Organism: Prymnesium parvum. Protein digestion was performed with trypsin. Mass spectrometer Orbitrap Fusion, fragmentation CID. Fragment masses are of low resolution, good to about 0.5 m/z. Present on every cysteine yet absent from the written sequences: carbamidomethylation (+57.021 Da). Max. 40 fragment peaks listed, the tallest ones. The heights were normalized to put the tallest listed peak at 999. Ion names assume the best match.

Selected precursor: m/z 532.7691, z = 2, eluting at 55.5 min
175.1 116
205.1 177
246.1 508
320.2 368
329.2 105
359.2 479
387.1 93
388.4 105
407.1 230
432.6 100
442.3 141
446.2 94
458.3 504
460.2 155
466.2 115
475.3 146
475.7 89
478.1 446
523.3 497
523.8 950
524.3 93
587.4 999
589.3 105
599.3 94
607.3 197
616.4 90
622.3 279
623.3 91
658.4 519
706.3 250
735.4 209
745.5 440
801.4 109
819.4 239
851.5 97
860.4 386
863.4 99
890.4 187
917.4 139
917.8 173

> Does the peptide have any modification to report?
No, none.

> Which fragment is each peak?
{"y1 +R": 175.1, "y2 +A": 246.1, "y3 +L": 359.2, "y4 +V": 458.3, "y5 +E": 587.4, "y6 +A": 658.4, "y7 +S": 745.5, "y8 +D": 860.4, "y9 +G": 917.4, "b2 +FG": 205.1, "b3 +D": 320.2, "b4 +S": 407.1, "b5 +A": 478.1, "b6 +E": 607.3, "b7 +V": 706.3, "b8 +L": 819.4, "b9 +A": 890.4, "b5-H2O": 460.2, "b6-H2O": 589.3, "b8-H2O": 801.4, "precursor-H2O 2+": 523.8}

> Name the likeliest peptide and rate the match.
FGDSAEVLAR (confidence 99%)

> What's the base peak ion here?
m/z 587.4 represents y5, namely the last 5 residues (EVLAR), charge 1+.